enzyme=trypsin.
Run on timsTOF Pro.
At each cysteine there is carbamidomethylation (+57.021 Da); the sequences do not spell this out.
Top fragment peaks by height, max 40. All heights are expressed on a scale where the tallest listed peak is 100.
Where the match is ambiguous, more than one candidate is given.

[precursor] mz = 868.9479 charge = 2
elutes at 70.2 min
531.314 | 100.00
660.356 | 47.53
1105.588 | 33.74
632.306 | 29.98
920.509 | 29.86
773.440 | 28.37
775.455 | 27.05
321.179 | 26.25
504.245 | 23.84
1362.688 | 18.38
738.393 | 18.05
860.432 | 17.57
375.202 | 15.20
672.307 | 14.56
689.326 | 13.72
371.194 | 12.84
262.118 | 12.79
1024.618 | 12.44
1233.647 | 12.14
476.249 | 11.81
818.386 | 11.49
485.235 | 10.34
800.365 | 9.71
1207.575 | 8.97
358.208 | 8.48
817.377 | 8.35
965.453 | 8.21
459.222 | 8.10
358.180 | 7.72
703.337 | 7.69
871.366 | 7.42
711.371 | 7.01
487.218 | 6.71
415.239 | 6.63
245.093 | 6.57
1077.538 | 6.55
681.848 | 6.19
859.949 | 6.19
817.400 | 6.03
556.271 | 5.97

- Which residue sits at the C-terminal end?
  K = lysine.

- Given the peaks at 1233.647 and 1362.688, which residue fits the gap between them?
  Gap 129.041: glutamate (E), residue mass 129.043.

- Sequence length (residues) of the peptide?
  Residues: 15.

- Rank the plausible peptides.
  FNLEQGQFLEPISSK
P(correct): 0.99

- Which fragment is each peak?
  245.093 [b2-NH3], 262.118 [b2], 321.179 [y3], 371.194 [LEQ internal], 375.202 [b3], 476.249 [a4], 485.235 [NLEQ internal], 487.218 [b4-NH3], 504.245 [b4], 531.314 [y5], 632.306 [b5], 660.356 [y6], 681.848 [y12 2+], 689.326 [b6], 738.393 [y13 2+], 773.440 [y7], 817.377 [b7], 859.949 [parent-H2O 2+], 860.432 [parent-NH3 2+], 920.509 [y8], 1077.538 [b9], 1105.588 [y10], 1233.647 [y11], 1362.688 [y12]

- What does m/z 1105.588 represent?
  m/z 1105.588 = y10; the last 10 residues (GQFLEPISSK), charge 1+.

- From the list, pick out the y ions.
  y3, y5, y6, y7, y8, y10, y11, y12 and y13.

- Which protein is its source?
  Nucleolar protein 10 (EDS130_LOCUS17428, A0A814KL58, Adineta ricciae), residues 161 to 175; the same sequence is also encoded elsewhere (other genes: 1).